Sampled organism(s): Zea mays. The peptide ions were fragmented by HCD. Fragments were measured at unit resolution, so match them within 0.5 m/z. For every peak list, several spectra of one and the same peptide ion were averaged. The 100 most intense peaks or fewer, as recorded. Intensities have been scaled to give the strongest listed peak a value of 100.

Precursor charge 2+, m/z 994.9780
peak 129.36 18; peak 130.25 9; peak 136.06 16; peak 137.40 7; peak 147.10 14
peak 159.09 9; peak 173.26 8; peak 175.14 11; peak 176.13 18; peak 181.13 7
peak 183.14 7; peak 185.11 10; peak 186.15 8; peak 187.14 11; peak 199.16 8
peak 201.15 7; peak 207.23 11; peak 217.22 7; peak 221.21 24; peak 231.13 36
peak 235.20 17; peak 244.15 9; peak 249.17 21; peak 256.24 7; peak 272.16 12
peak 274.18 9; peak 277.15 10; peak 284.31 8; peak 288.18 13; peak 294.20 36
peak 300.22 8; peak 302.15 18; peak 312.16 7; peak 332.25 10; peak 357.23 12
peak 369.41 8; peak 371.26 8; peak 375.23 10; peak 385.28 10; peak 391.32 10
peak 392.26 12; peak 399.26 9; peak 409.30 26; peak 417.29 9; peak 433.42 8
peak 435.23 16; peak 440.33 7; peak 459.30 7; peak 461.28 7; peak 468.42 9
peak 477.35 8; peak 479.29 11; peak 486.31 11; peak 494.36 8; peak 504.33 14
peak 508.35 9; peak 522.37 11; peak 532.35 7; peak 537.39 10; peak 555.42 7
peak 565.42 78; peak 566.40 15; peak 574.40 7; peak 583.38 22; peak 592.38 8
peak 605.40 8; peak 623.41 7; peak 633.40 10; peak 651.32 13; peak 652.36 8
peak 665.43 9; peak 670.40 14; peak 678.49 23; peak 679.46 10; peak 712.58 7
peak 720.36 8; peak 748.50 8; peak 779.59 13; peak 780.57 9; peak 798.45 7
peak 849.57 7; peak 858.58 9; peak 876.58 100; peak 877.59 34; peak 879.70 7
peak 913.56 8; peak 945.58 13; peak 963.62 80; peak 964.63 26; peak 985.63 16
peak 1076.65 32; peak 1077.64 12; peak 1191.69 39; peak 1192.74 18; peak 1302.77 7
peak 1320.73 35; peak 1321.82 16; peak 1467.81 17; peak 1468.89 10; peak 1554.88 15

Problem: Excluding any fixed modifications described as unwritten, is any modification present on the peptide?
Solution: No.

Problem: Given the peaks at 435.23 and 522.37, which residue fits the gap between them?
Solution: Difference 87.14, in line with serine (S) (residue mass 87.03).

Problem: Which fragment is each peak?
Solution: 147.10 [y(1) +K] | 294.20 [y(2) +F] | 409.30 [y(3) +D] | 508.35 [y(4) +V] | 565.42 [y(5) +G] | 678.49 [y(6) +I] | 779.59 [y(7) +T] | 876.58 [y(8) +P] | 963.62 [y(9) +S] | 1076.65 [y(10) +L] | 1191.69 [y(11) +D] | 1320.73 [y(12) +E] | 1467.81 [y(13) +F] | 1554.88 [y(14) +S] | 249.17 [b(2) +FT] | 435.23 [b(4) +AD] | 522.37 [b(5) +S] | 798.45 [b(7) +FE] | 913.56 [b(8) +D] | 392.26 [y(3)-NH3] | 858.58 [y(8)-H2O] | 945.58 [y(9)-H2O] | 1302.77 [y(12)-H2O] | 231.13 [b(2)-H2O] | 302.15 [b(3)-H2O] | 417.29 [b(4)-H2O] | 504.33 [b(5)-H2O] | 651.32 [b(6)-H2O] | 221.21 [a(2)] | 494.36 [a(5)] | 566.40 [y(5)+i] | 679.46 [y(6)+i] | 877.59 [y(8)+i] | 964.63 [y(9)+i] | 1077.64 [y(10)+i] | 1192.74 [y(11)+i] | 1321.82 [y(12)+i] | 1468.89 [y(13)+i]

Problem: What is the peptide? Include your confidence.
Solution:
- FTADSFEDLSPTIGVDFK, confident, 99%